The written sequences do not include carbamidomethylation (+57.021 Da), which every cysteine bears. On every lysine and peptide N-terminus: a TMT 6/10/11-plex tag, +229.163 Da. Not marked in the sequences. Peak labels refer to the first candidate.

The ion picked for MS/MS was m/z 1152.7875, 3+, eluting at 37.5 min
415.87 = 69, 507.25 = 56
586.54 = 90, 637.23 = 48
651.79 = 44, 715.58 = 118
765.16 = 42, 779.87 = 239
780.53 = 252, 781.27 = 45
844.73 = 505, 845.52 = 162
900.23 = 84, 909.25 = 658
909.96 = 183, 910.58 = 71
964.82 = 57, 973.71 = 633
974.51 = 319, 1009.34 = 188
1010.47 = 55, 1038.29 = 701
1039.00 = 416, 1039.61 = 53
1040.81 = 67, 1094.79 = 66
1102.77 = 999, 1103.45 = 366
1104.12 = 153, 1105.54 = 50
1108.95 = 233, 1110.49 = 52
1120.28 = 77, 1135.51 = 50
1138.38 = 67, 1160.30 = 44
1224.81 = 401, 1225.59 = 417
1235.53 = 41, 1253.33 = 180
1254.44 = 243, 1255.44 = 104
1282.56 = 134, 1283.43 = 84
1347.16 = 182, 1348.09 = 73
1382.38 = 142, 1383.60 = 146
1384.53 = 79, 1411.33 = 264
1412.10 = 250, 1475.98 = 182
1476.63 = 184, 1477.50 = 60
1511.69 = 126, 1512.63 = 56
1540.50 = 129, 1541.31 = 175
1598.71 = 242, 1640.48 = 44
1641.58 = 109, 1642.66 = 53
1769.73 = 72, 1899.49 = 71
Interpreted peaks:
y4: 507.25
y6 +EE: 765.16
y8 +DE: 1009.34
y9 +E: 1138.38
y10 +D: 1253.33
y11 +E: 1382.38
y12 +E: 1511.69
y13 +E: 1640.48
y14 +E: 1769.73
b3²⁺ +KNE: 415.87
b6²⁺ +PED: 586.54
b8²⁺ +EE: 715.58
b9²⁺ +E: 779.87
b10²⁺ +E: 844.73
b11²⁺ +E: 909.25
b12²⁺ +E: 973.71
b13²⁺ +E: 1038.29
b14²⁺ +E: 1102.77
b15²⁺ +D: 1160.30
b16²⁺ +E: 1224.81
b19²⁺ +DEE: 1411.33
b20²⁺ +E: 1475.98
b21²⁺ +E: 1540.50
y9-H2O: 1120.28
y10-H2O: 1235.53
b4-NH3: 910.58
b5-NH3: 1039.61
y8 isotope: 1010.47
y12 isotope: 1512.63
Top candidate: KNEPEDEEEEEEEEDEDEEEEDED
ID confidence: high, 99%
Other possibilities: none in contention
Modifications: only the fixed ones
Theoretical neutral mass: 3455.3433 Da
Precursor error: -0.8 ppm
Share of listed intensity explained: 55%
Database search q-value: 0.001
From protein: High mobility group protein B2 (HMGB2, P26583)
Location: 184-207
Protein's organism: Homo sapiens
Precursor neutral mass: 3455.341 Da
Specificity: one end was not made by the enzyme
Residues whose order the peaks leave open: K1-E3, P4-D6, D17-E18, D22-D24

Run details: The sample was obtained from Homo sapiens. The sample: fraction: 2. Protease for the digest: trypsin. Recorded with CID fragmentation (instrument: Orbitrap Fusion Lumos). Expect fragment mass errors of up to 0.5 m/z.